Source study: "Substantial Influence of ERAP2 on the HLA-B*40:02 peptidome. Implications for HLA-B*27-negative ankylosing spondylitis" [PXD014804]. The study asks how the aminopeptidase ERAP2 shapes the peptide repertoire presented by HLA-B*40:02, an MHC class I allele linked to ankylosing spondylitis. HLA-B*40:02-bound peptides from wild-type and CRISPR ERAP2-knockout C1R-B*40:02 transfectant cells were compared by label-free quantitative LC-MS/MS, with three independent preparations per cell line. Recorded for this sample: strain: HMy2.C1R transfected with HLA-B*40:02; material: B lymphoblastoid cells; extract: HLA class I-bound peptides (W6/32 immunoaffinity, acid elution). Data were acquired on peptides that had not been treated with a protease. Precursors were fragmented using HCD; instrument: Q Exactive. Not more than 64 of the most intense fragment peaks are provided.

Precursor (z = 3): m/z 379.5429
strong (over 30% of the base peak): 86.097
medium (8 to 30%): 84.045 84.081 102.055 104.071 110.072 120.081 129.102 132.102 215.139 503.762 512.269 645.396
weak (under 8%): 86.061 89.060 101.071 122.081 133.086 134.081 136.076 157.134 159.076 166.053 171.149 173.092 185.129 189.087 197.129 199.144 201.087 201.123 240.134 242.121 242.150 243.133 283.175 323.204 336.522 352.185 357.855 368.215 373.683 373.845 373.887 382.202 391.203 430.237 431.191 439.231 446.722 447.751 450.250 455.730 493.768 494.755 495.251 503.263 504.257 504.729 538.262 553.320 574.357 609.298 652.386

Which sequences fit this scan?
LENQVRHQL
Certainty: confident, 99%
Close rivals: none in contention

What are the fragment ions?
y1 +L at 132.102; y4 +RHQ at 553.320; y5 +V at 652.386; y7²⁺ +NQ at 447.751; y8²⁺ +E at 512.269; b2 +LE at 243.133; b7²⁺ at 439.231; b8²⁺ +Q at 503.263; y2-H2O at 242.150; y8-NH3²⁺ at 503.762; b8-NH3²⁺ at 494.755; a2 at 215.139; Imm-E-H2O at 84.045; Imm-L/I at 86.097; Imm-Q at 101.071; Imm-E at 102.055; Imm-H at 110.072

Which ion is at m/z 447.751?
m/z 447.751 is labelled y7²⁺, which refers to the last 7 residues (NQVRHQL), charge 2+.

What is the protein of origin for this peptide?
DENN domain-containing protein 11 (DENND11, A4D1U4), residues 171 to 179.